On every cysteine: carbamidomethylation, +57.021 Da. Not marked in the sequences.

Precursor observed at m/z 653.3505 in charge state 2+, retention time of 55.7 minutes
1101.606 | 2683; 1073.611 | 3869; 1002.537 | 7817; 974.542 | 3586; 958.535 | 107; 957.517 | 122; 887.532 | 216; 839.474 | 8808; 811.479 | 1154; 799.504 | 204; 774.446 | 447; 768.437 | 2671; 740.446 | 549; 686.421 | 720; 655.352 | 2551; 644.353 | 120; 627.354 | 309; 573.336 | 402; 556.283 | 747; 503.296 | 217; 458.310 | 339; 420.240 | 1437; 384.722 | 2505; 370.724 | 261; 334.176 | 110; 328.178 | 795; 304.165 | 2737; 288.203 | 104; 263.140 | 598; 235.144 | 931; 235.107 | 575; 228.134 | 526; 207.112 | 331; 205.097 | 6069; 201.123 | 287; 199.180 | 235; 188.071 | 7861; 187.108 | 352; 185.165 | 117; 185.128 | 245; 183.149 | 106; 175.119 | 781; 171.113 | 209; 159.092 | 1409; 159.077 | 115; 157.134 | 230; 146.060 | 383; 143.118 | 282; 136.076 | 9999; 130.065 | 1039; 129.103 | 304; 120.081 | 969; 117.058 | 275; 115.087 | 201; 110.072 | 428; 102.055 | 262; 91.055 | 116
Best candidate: RGVGGEVLAYVW (0.99)
Formula: C61H92N16O16
Calculated mass: 1304.6877 Da
Cleavages seen: 6 of 11
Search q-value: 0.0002
Protein: Small ribosomal subunit protein uS8 (rpsH, Q0RRQ7)
Location: 125-136
Marked peaks: 102.055 = immonium E, 136.076 = immonium Y, 157.134 = internal-LA-CO, 159.092 = immonium W, 185.128 = internal-LA, 205.097 = y(1), 207.112 = internal-AY-CO, 235.107 = internal-AY, 235.144 = internal-YV-CO, 263.140 = internal-YV, 304.165 = y(2), 328.178 = b(7)++, 334.176 = internal-AYV, 384.722 = b(8)++, 420.240 = b(9)++, 556.283 = b(6), 627.354 = a(7), 655.352 = b(7), 740.446 = a(8), 768.437 = b(8), 811.479 = a(9), 839.474 = b(9), 974.542 = a(10), 1002.537 = b(10), 1073.611 = a(11), 1101.606 = b(11)

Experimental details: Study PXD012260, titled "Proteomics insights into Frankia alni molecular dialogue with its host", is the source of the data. The biological source of the sample is Frankia alni ACN14a. Sample conditions: strain: ACN14a. Proteolysis was carried out with trypsin. The measurements were made on Q Exactive.